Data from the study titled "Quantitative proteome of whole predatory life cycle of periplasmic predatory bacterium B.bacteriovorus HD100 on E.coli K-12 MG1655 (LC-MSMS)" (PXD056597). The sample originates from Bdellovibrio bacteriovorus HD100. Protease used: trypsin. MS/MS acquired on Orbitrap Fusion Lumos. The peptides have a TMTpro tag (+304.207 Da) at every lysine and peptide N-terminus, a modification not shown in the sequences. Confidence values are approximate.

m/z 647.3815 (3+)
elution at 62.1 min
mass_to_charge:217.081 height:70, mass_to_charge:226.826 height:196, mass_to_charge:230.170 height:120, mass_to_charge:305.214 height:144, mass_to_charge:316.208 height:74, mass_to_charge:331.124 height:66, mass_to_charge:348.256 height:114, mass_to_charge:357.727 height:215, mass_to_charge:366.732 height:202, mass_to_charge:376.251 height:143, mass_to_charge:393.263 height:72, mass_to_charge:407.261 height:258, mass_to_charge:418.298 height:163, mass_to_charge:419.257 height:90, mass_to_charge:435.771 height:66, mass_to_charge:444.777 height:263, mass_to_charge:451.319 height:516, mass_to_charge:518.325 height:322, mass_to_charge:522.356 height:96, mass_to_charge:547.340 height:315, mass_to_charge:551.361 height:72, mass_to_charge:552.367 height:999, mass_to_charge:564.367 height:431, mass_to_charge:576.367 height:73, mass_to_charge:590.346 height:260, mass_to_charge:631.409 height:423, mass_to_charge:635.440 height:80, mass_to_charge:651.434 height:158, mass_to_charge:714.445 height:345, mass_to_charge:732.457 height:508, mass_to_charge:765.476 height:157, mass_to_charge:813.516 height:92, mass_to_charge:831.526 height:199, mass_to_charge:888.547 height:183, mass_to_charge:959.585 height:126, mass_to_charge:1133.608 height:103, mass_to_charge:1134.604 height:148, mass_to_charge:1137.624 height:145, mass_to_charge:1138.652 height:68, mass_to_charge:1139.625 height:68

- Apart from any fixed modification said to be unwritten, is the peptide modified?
  No, nothing to report.

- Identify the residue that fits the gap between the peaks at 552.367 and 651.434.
  The spacing of 99.067 matches valine (V), whose residue mass is 99.068.

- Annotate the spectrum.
  217.081 = internal SE; 305.214 = intact tag; 331.124 = internal SEN; 419.257 = b1; 451.319 = y1; 518.325 = b2; 552.367 = y2; 631.409 = b3; 651.434 = y3; 714.445 = b4-H2O; 732.457 = b4; 765.476 = y4; 813.516 = b5-H2O; 831.526 = b5; 888.547 = b6; 959.585 = b7

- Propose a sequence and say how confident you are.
  NVLTVGASENVTK 0.99

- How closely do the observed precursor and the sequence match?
  The calculated value is m/z 647.3818, and the resulting error is -0.4 ppm.